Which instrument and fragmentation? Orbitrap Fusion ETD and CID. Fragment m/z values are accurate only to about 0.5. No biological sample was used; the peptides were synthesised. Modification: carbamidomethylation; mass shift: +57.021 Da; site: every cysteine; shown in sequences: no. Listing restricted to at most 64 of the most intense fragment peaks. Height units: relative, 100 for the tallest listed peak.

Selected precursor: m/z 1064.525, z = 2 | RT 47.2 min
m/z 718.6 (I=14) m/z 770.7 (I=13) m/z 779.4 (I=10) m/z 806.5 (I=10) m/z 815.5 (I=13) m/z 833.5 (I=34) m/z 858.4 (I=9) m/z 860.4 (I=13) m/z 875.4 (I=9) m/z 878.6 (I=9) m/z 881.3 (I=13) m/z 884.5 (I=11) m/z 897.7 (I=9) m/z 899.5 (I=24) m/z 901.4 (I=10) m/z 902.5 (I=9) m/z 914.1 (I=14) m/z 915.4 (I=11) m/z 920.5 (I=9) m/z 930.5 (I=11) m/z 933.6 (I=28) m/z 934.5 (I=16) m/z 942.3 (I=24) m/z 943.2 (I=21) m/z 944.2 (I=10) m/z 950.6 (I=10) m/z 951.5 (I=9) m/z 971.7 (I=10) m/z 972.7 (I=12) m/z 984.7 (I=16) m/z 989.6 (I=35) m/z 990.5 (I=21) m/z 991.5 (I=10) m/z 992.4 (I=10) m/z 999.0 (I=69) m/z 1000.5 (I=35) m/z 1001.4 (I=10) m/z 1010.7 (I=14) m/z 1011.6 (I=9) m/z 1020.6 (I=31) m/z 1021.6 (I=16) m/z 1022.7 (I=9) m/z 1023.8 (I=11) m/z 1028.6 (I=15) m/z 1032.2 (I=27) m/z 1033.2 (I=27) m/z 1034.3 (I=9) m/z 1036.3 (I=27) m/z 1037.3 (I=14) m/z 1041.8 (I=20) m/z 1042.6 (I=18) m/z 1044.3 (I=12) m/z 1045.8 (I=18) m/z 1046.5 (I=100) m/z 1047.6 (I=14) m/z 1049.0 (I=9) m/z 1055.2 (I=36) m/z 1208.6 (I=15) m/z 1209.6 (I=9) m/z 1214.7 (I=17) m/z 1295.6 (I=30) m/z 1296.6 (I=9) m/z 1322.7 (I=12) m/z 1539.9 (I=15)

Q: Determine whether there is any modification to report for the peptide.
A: No, there is none to report.

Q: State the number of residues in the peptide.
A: Residue count: 19.

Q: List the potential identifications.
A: LLLLHGADPDYNCTDQGLL
Chance of being right: 99%

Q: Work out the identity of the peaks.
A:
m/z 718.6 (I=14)[b7] m/z 770.7 (I=13)[?] m/z 779.4 (I=10)[?] m/z 806.5 (I=10)[y7] m/z 815.5 (I=13)[b8-H2O] m/z 833.5 (I=34)[b8] m/z 858.4 (I=9)[?] m/z 860.4 (I=13)[?] m/z 875.4 (I=9)[?] m/z 878.6 (I=9)[?] m/z 881.3 (I=13)[?] m/z 884.5 (I=11)[?] m/z 897.7 (I=9)[?] m/z 899.5 (I=24)[?] m/z 901.4 (I=10)[?] m/z 902.5 (I=9)[?] m/z 914.1 (I=14)[?] m/z 915.4 (I=11)[?] m/z 920.5 (I=9)[y8] m/z 930.5 (I=11)[b9] m/z 933.6 (I=28)[?] m/z 934.5 (I=16)[?] m/z 942.3 (I=24)[?] m/z 943.2 (I=21)[?] m/z 944.2 (I=10)[?] m/z 950.6 (I=10)[?] m/z 951.5 (I=9)[?] m/z 971.7 (I=10)[?] m/z 972.7 (I=12)[?] m/z 984.7 (I=16)[?] m/z 989.6 (I=35)[?] m/z 990.5 (I=21)[?] m/z 991.5 (I=10)[?] m/z 992.4 (I=10)[?] m/z 999.0 (I=69)[b18++ or y18-H2O++] m/z 1000.5 (I=35)[?] m/z 1001.4 (I=10)[?] m/z 1010.7 (I=14)[?] m/z 1011.6 (I=9)[?] m/z 1020.6 (I=31)[?] m/z 1021.6 (I=16)[?] m/z 1022.7 (I=9)[?] m/z 1023.8 (I=11)[?] m/z 1028.6 (I=15)[?] m/z 1032.2 (I=27)[?] m/z 1033.2 (I=27)[?] m/z 1034.3 (I=9)[?] m/z 1036.3 (I=27)[?] m/z 1037.3 (I=14)[?] m/z 1041.8 (I=20)[?] m/z 1042.6 (I=18)[?] m/z 1044.3 (I=12)[?] m/z 1045.8 (I=18)[b10] m/z 1046.5 (I=100)[?] m/z 1047.6 (I=14)[?] m/z 1049.0 (I=9)[?] m/z 1055.2 (I=36)[precursor-H2O++] m/z 1208.6 (I=15)[b11] m/z 1209.6 (I=9)[b11 isotope] m/z 1214.7 (I=17)[?] m/z 1295.6 (I=30)[y11] m/z 1296.6 (I=9)[y11 isotope] m/z 1322.7 (I=12)[b12] m/z 1539.9 (I=15)[?]

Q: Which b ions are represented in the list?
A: b7, b8, b9, b10, b11 and b12.